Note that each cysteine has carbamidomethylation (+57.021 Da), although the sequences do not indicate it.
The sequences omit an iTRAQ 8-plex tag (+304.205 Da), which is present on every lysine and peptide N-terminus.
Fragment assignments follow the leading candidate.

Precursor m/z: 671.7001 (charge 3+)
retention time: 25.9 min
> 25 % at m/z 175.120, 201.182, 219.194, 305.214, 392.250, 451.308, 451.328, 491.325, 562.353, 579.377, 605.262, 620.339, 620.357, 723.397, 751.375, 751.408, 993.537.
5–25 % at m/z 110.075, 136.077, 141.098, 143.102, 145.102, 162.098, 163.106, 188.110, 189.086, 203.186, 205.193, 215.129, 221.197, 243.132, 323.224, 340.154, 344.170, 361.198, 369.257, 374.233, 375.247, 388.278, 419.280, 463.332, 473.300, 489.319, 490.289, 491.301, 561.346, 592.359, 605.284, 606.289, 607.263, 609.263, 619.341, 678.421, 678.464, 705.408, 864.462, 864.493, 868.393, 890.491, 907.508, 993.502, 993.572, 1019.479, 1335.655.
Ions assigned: 451.33 y1 +K, 579.38 y2 +Q, 678.46 y3 +V, 907.51 y5 +DN, 392.25 b1 +S, 491.33 b2 +V, 620.36 b3 +E, 751.41 b4 +M, 864.49 b5 +L, 993.54 b6 +E, 1335.66 b9 +LDN, 562.35 y2-NH3, 890.49 y5-NH3, 473.30 b2-H2O, 592.36 a3, 305.21 intact tag
Proposed peptide: SVEMLELDNVQK [0.99]
Chemical formula: C73[13C]14H149N21[15N]2O28S; Precursor error: -14.3 ppm; Share of listed intensity explained: 35%; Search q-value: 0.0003; Residues the ladder does not order: D8-N9

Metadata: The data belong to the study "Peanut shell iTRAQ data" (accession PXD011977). Sample from Arachis hypogaea. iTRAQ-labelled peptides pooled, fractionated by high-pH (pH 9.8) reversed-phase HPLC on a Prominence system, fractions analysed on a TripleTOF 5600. Experimental condition: run type: fraction series; material: shell; extract: high-pH reversed-phase peptide fraction; itraq channels: mixed treatment conditions. Enzyme used for proteolysis: trypsin. The instrument in this experiment was TripleTOF 5600.